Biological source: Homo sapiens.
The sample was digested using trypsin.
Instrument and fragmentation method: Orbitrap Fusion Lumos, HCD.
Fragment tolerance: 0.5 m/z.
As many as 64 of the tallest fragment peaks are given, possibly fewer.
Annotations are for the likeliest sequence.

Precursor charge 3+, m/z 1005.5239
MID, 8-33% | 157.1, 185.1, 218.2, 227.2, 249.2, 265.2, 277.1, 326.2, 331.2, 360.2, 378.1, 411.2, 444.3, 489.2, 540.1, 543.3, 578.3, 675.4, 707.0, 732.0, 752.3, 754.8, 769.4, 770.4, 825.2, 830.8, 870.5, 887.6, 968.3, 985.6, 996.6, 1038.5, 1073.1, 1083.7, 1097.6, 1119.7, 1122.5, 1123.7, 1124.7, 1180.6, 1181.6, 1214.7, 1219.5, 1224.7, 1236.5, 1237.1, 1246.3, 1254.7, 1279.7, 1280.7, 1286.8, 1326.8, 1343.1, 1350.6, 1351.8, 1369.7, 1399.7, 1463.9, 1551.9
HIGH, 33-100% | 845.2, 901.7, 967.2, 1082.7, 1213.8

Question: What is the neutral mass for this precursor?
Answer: 3013.550 Da, the result of (m/z minus 1.00728) times 3.

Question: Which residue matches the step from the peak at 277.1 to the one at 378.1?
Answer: The separation is 101.0, consistent with threonine (T) at residue mass 101.0.

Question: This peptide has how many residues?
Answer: 26 residues.

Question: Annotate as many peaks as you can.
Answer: [(218.2, "y2 +AK"), (331.2, "y3 +L"), (444.3, "y4 +L"), (543.3, "y5 +V"), (769.4, "y7 +PE"), (870.5, "y8 +T"), (985.6, "y9 +D"), (1082.7, "y10 +P"), (1213.8, "y11 +M"), (1326.8, "y12 +I"), (1463.9, "y13 +H"), (1219.5, "y21++"), (1254.7, "y22++ +A"), (1369.7, "y24++ +TE"), (277.1, "b2 +LY"), (378.1, "b3 +T"), (578.3, "b5 +EA"), (1122.5, "b9"), (1551.9, "b13"), (845.2, "b14++ +H"), (901.7, "b15++ +I"), (967.2, "b16++ +M"), (1073.1, "b18++ +PD"), (1236.5, "b21++ +TPE"), (1343.1, "b23++ +VL"), (360.2, "b3-H2O"), (489.2, "b4-H2O"), (249.2, "a2"), (1083.7, "y10 isotope"), (1214.7, "y11 isotope")]

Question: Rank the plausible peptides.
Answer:
#1 LYTEAWDKDKTTVHIMPDTPEVLLAK (almost certain)

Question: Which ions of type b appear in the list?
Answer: b2, b3, b5, b9, b13, b14, b15, b16, b18, b21 and b23.

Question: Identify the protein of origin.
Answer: Nebulin (NEB, P20929), residues 2722 to 2747.